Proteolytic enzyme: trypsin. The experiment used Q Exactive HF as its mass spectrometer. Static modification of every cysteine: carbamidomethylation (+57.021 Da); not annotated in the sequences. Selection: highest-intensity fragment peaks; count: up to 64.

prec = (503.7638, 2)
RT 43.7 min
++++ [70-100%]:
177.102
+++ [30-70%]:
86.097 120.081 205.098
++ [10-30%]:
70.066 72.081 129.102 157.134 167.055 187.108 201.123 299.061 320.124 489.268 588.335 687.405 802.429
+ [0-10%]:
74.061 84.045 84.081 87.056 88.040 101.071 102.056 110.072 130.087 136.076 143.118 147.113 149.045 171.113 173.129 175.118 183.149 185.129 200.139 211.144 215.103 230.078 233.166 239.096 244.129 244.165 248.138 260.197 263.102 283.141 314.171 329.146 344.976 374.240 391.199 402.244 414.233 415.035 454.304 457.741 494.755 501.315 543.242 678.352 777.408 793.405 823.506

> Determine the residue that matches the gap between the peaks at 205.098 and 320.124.
The interval measures 115.026 and matches asparagine (N) with deamidation, residue mass 115.027.

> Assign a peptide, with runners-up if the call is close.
{"GFN(deam)VVDNIK": "99%"}

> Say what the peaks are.
72.081 -> imm(V); 84.081 -> imm(K-NH3); 86.097 -> imm(L/I); 87.056 -> imm(N); 88.040 -> imm(D); 120.081 -> imm(F); 129.102 -> y1-H2O; 130.087 -> y1-NH3; 147.113 -> y1; 177.102 -> a2; 187.108 -> int N(deam)V-CO; 205.098 -> b2; 215.103 -> int N(deam)V; 230.078 -> int DN; 260.197 -> y2; 263.102 -> int FN(deam); 314.171 -> int N(deam)VV; 320.124 -> b3; 329.146 -> int VDN; 374.240 -> y3; 489.268 -> y4; 494.755 -> precursor-H2O 2+; 588.335 -> y5; 687.405 -> y6; 802.429 -> y7

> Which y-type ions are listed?
y1, y2, y3, y4, y5, y6 and y7.

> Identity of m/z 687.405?
The signal at m/z 687.405 is annotated y6: the last 6 residues (VVDNIK), charge 1+.

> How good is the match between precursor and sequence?
m/z (calc) = 503.7638; error = -0.1 ppm.